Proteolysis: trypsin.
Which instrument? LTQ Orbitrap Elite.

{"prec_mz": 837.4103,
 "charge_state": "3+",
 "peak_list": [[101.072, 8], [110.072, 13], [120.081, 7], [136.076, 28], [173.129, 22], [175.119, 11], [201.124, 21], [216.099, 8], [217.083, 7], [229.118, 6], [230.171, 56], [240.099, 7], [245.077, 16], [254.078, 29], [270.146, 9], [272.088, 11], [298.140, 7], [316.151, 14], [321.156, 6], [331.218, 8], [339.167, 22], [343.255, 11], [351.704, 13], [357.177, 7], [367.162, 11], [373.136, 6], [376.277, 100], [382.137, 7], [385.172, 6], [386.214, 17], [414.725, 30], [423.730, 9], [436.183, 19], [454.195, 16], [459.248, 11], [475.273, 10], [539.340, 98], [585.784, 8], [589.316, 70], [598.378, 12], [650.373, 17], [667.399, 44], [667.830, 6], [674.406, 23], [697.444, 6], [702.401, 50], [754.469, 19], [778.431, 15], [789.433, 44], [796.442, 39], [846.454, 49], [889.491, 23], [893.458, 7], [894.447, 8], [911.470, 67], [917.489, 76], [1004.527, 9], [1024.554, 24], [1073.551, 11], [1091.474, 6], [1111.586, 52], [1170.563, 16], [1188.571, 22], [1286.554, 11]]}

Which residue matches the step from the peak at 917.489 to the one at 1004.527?
The gap amounts to 87.038; the matching residue is serine (S) at residue mass 87.032.

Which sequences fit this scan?
[TMT6plex]-TGSNISGASS[Phospho]DISLDEQYK[TMT6plex] (good); [TMT6plex]-TGSNISGAS[Phospho]SDISLDEQYK[TMT6plex] (speculative)

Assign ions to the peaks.
y1: 376.277
y2: 539.340
b8: 917.489
b4: 589.316
y5: 911.470
whole tag: 230.171
y7: 1111.586
b5: 702.401
b7: 846.454
b6: 789.433
y3: 667.399
y4: 796.442
imm. Y: 136.076
y6: 1024.554
a5: 674.406
a8: 889.491
int IS-CO: 173.129
b11-H3PO4: 1188.571
int IS: 201.124
y3-NH3: 650.373
int DE: 245.077
y4-H2O: 778.431
int DIS: 316.151
b10-H3PO4: 1073.551
b11: 1286.554
b3: 475.273
b9: 1004.527
b1: 331.218
y5-NH3: 894.447
int SGA: 216.099
imm. Q: 101.072
int DIS-H2O: 298.140
y5-H2O: 893.458
int DE-CO: 217.083
int DEQ: 373.136
int DI: 229.118

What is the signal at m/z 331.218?
Ion: b1. m/z: 331.218. Corresponds to the first residue (T), charge 1+.

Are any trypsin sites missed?
It has none.

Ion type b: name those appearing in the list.
b1, b3, b4, b5, b6, b7, b8, b9 and b11.

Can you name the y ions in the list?
y1, y2, y3, y4, y5, y6 and y7.